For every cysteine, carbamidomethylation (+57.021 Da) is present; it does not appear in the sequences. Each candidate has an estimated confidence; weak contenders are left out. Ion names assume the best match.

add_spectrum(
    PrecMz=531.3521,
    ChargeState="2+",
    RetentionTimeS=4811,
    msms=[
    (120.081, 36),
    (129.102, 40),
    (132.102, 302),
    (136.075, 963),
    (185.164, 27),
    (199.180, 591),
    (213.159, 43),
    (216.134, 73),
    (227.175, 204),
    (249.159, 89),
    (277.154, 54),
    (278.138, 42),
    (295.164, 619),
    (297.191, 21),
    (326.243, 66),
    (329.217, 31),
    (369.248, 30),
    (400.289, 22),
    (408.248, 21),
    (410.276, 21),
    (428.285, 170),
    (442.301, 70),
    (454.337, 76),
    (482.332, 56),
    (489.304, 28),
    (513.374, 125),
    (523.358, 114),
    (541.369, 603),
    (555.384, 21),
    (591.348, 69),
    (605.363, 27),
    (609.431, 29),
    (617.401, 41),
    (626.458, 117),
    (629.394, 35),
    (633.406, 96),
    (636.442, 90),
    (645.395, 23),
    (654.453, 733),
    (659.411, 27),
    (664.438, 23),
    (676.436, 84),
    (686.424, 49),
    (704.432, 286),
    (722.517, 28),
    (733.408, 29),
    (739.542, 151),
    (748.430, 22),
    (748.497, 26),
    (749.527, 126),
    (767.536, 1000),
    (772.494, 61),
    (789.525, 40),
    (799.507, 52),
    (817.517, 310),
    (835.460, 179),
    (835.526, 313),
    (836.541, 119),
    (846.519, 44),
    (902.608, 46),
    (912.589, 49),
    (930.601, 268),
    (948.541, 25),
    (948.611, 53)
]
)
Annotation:
132.102: y(1) +L
295.164: y(2) +Y
408.248: y(3) +I
748.497: y(6) +KVL
835.526: y(7) +S
948.611: y(8) +L
227.175: b(2) +LL
442.301: b(4) +SK
541.369: b(5) +V
654.453: b(6) +L
767.536: b(7) +I
930.601: b(8) +Y
277.154: y(2)-H2O
817.517: y(7)-H2O
523.358: b(5)-H2O
636.442: b(6)-H2O
749.527: b(7)-H2O
912.589: b(8)-H2O
199.180: a(2)
513.374: a(5)
626.458: a(6)
739.542: a(7)
902.608: a(8)
185.164: internal VL-CO
213.159: internal VL
216.134: internal SK
326.243: internal VLI
329.217: internal LSK
428.285: internal LSKV
454.337: internal KVLI
489.304: internal VLIY
136.075: Imm-Y
Match: LLSKVLIYL
Est. probability: 99%
Competing matches: none close
Precursor error: +0.0 ppm; Share of listed intensity explained: 81%; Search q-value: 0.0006; Observed mass: 1060.690 Da
Probable co-eluting peptide: LLSDVRFVL, charge 2, m/z 531.32; its peaks: y(5) 633.406, y(6) 748.430, y(7) 835.460, y(8) 948.541

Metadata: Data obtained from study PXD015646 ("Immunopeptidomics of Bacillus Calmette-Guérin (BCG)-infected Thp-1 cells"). Keep in mind that nobody digested this sample with a protease before measuring it. Tandem mass spectra were obtained on Orbitrap Fusion Lumos.